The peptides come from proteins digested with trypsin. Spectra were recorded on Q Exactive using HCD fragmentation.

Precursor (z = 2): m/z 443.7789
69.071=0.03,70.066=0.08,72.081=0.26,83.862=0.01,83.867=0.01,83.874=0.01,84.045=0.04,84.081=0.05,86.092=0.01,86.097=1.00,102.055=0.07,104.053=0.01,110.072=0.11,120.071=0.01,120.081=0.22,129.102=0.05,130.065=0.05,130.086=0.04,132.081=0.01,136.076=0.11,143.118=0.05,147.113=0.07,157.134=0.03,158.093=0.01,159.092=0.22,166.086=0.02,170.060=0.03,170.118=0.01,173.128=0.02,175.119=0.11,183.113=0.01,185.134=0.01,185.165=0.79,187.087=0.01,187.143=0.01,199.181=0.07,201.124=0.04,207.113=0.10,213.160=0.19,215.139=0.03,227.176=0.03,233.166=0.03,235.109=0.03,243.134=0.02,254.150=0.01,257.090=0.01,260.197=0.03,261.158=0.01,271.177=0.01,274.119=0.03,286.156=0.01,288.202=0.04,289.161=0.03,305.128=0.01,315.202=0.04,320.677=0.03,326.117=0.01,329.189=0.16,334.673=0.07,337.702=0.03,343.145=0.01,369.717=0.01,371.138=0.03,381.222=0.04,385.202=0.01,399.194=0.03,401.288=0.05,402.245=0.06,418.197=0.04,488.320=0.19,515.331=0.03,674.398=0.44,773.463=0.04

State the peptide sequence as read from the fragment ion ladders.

The precursor at m/z 443.7789 with charge 2+ has a neutral mass of 885.543 Da.

y-ion series, C-terminus onward, starting at 19.018 (water plus a proton):
y1 175.119: +156.101 = R
y2 288.202: +113.083 = L/I
y3 401.288: +113.086 = L/I
y4 488.320: +87.032 = S
y5 674.398: +186.078 = W
y6 773.463: +99.065 = V
Last y ion to MH+: 113.09 = L/I

The match is the peptide LVWSLLR. Its calculated mass is 885.544 Da. The ladders do not distinguish L from I.

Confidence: confident
Ion assignments: {"Imm-V": 72.081, "Imm-L/I": 86.097, "y1-NH3": 158.093, "Imm-W": 159.092, "int SL-CO": 173.128, "y1": 175.119, "int SL-H2O": 183.113, "a2": 185.165, "int LL-CO": 199.181, "int SL": 201.124, "b2": 213.160, "int LL": 227.176, "y2-NH3": 271.177, "int WS": 274.119, "int VW": 286.156, "y2": 288.202, "y5-NH3²⁺": 329.189, "y5²⁺": 337.702, "y3": 401.288, "y4": 488.320, "y5": 674.398, "y6": 773.463}